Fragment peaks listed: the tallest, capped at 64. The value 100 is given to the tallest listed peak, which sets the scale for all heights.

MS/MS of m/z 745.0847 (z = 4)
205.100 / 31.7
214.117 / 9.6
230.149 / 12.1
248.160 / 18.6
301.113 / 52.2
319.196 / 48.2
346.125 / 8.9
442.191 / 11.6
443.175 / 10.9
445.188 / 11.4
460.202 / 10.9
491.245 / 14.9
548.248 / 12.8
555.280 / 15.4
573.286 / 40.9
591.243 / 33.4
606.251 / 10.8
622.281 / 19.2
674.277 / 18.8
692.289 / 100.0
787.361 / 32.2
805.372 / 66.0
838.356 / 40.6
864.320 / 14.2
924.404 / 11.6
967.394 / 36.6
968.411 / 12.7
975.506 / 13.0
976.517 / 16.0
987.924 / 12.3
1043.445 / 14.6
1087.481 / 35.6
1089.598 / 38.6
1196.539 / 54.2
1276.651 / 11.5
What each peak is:
ion	m/z
y2 +TK	248.160
y3 +A	319.196
y5 +GD	491.245
y6 +M	622.281
y8 +SE	838.356
y9 +E	967.394
y10++ +K	548.248
y11 +T	1196.539
y17++	987.924
b5	591.243
b6 +T	692.289
b7 +I	805.372
y2-H2O	230.149
b6-H2O	674.277
b7-H2O	787.361
a2	205.100
int. TED	346.125
int. PTED	443.175
int. DDTI	445.188
int. KDDT	460.202
Shortlist:
1. TMKDDTIPTEDYEEITKESEMGDATK	probable, 90%
Mods: none
Molecular formula: C123H197N29O52S2
Mass error: -0.2 ppm
Share of listed intensity explained: 66%
Bond coverage: 12 of 25
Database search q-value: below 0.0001
Protein: Uridine permease (FUI1, P38196)
Residues: 14-39
Species: Saccharomyces cerevisiae
Measured neutral mass: 2976.310 Da
Order not fixed by the main ion series: T1-D5, P8-T9, E10-I15, S19-E20, G22-D23, T25-K26

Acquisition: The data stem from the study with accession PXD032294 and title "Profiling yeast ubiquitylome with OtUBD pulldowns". Sample from Saccharomyces cerevisiae. Sample details: material: whole cell lysate, affinity pulldown eluate; medium: YPD; time: mid-exponential phase. The peptides result from digestion with trypsin. Instrument | Q Exactive.